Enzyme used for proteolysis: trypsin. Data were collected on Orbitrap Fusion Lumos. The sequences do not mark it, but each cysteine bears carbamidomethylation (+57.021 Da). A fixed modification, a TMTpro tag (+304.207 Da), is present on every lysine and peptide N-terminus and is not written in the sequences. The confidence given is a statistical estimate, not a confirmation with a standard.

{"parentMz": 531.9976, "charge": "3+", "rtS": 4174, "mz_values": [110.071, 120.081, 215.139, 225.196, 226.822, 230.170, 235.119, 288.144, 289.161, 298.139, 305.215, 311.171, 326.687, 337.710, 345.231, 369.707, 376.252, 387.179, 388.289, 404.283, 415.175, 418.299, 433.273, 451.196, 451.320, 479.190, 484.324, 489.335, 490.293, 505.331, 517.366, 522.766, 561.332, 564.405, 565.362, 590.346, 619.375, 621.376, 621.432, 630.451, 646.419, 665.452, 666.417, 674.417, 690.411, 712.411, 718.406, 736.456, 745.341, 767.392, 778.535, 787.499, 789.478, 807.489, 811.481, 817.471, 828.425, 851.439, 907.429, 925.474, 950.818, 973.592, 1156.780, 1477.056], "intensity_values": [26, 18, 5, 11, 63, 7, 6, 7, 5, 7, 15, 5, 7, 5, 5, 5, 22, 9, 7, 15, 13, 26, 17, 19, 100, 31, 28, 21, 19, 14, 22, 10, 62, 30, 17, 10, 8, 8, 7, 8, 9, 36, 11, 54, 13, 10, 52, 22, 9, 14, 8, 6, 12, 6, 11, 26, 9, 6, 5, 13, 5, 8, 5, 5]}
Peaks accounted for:
* 451.320 = y(1)
* 564.405 = y(2)
* 736.456 = y(4)
* 807.489 = y(5)
* 376.252 = b(1)
* 490.293 = b(2)
* 561.332 = b(3)
* 674.417 = b(4)
* 787.499 = b(5)
* 789.478 = y(5)-H2O
* 646.419 = a(4)
* 305.215 = intact tag
Matches:
  ANALLADGLK, 99%
Monoisotopic mass: 1592.9747 Da
Share of listed intensity explained: 33%
Bonds covered: 8 of 9
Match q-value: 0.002
Measured neutral mass: 1592.971 Da
Residues the ladder does not order: D7-G8